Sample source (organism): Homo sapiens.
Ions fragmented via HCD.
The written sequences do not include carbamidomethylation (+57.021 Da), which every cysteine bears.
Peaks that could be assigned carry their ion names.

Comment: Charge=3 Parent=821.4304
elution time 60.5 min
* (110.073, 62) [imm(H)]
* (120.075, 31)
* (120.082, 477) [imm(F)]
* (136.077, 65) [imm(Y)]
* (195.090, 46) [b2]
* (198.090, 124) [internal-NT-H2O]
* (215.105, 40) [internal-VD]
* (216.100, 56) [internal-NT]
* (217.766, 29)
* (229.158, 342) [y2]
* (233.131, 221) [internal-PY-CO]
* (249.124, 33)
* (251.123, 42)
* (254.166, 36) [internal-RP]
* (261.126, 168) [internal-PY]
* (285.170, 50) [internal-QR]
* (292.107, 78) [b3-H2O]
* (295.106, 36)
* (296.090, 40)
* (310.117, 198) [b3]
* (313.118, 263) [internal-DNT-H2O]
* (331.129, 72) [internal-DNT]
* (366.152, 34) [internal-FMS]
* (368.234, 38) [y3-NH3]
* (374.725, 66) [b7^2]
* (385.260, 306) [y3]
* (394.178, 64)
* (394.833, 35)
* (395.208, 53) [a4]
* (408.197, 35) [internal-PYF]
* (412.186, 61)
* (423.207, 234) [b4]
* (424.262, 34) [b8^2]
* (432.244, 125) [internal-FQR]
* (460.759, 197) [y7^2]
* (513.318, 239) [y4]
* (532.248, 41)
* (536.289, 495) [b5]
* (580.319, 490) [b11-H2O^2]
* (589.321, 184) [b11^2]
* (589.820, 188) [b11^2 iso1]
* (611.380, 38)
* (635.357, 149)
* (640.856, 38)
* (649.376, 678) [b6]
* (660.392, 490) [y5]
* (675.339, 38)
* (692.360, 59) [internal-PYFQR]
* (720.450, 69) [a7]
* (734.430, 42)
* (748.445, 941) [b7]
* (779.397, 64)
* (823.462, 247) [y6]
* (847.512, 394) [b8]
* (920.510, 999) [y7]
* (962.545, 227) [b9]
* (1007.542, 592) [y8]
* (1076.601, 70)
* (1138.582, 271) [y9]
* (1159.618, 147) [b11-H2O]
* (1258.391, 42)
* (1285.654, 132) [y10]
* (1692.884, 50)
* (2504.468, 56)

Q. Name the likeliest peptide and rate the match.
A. HGDIILVVDNTFMSPYFQRPL
Reliability: firm

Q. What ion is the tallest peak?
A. The annotation at m/z 920.510 is y7, which stands for the last 7 residues (PYFQRPL), charge 1+.

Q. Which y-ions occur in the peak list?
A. y2, y3, y4, y5, y6, y7, y8, y9 and y10.

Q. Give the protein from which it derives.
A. Cystathionine gamma-lyase (CTH, P32929), residues 179 to 199.